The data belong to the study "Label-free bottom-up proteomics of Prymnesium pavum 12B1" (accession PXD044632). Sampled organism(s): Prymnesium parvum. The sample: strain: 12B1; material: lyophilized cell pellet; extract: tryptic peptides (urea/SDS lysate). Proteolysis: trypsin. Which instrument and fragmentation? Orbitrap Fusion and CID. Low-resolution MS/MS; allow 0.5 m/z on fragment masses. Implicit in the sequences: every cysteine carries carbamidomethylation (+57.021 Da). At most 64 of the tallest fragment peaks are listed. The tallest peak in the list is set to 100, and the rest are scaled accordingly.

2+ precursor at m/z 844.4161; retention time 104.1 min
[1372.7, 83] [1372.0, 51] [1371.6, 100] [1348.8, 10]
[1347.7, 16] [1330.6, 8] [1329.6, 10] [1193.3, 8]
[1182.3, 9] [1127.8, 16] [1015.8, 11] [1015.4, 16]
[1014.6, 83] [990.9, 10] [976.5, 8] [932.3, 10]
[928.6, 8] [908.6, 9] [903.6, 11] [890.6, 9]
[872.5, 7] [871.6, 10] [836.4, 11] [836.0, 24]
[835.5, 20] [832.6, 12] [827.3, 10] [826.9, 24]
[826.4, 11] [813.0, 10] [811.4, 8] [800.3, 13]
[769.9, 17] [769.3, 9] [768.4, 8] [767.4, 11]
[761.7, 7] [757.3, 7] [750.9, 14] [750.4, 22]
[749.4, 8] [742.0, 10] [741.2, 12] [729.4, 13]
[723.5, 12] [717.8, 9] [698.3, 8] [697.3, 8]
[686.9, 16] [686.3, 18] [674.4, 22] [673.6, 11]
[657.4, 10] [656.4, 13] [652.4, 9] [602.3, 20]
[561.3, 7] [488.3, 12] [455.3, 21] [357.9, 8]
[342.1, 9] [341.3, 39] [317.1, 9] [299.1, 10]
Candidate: TSQPFISFEYFPPK [firm]
Molecular formula: C83H114N16O22
Calculated mass: 1686.8294 Da
Precursor error: -6.9 ppm
Matched intensity: 39%
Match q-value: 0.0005
Protein: Adenosylhomocysteinase (AB1Y20_002064, A0AB34J6W0)
Residues: 58-71
Protein's organism: Prymnesium parvum
Order taken from the database: T1-S2, P4-F5, S7-F8, E9-Y10, P12-K14
Assigned peaks: y11 1371.6 | y8 1014.6 | y3 341.3 | b6 674.4 | y12++ 750.4 | precursor-H2O++ 835.5 | b11 1347.7 | y8 13C 1015.4 | b6-H2O 656.4 | y4 488.3 | b11 13C 1348.8 | b11-H2O 1329.6 | b3-H2O 299.1 | b3 317.1 | b8-H2O 890.6 | b8 908.6 | b11-H2O 13C 1330.6 | b5 561.3